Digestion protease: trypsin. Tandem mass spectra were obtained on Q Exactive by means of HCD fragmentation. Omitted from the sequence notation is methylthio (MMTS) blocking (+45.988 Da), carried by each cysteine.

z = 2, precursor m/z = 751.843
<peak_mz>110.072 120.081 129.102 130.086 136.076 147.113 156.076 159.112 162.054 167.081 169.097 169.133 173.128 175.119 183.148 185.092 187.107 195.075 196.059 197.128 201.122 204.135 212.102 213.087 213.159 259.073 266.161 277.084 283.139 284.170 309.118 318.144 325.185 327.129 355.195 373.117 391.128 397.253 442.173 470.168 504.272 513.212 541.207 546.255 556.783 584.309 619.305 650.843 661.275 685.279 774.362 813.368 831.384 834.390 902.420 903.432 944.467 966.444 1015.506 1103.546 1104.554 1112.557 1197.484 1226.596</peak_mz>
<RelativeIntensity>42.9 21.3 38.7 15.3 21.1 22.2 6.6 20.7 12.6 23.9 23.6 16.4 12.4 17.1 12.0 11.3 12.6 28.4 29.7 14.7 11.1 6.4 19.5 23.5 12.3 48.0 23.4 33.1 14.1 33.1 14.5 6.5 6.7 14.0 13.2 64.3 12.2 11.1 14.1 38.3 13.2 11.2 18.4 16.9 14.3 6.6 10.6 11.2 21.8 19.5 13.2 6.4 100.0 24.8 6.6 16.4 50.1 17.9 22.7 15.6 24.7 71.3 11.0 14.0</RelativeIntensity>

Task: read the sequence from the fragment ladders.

The precursor appears at m/z 751.843 with charge 2+; its neutral mass is 1501.671 Da.

With water plus a proton (19.018) as the starting point, the y ladder from the C-terminus reads:
y1 147.113: +128.095 = K
y2 284.170: +137.057 = H
y3 397.253: +113.083 = L/I
y4 546.255: +149.002 = C(+45.99)
y5 661.275: +115.020 = D
y6 774.362: +113.087 = L/I
y7 831.384: +57.022 = G
y8 944.467: +113.083 = L/I
y9 1015.506: +71.039 = A
y10 1112.557: +97.051 = P
y11 1226.596: +114.039 = N
Taking the last y ion from MH+ leaves 276.08 = tentatively E + M(+15.99), order unknown

b ions: N-terminus first, starting mass one proton (1.007):
b2 277.084: +276.077 = tentatively E + M(+15.99), order unknown
b3 391.128: +114.044 = N

These steps get as far as (276.077 Da)NPALGLDCLHK, leaving the gaps open. Leu and Ile weigh the same, so both are written L.

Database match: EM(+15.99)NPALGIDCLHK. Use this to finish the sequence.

EM(+15.99) accounts for the 276.077 gap (calc. 276.078).
Its calculated mass is 1501.673 Da, and the precursor gives 1501.671.

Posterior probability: 0.99
Assignments:
- immonium H, 110.072
- y1-H2O, 129.102
- y1-NH3, 130.086
- y1, 147.113
- internal-PA, 169.097
- internal-NP, 212.102
- b2-CH4SO, 213.087
- b2-H2O, 259.073
- y2-H2O, 266.161
- b2, 277.084
- internal-NPA, 283.139
- y2, 284.170
- b3-CH4SO, 327.129
- b3-H2O, 373.117
- b3, 391.128
- y3, 397.253
- b4-H2O, 470.168
- b5-H2O, 541.207
- y4, 546.255
- y10++, 556.783
- y5, 661.275
- y6, 774.362
- y7-H2O, 813.368
- y7, 831.384
- y8, 944.467
- y9, 1015.506
- y10, 1112.557
- y11, 1226.596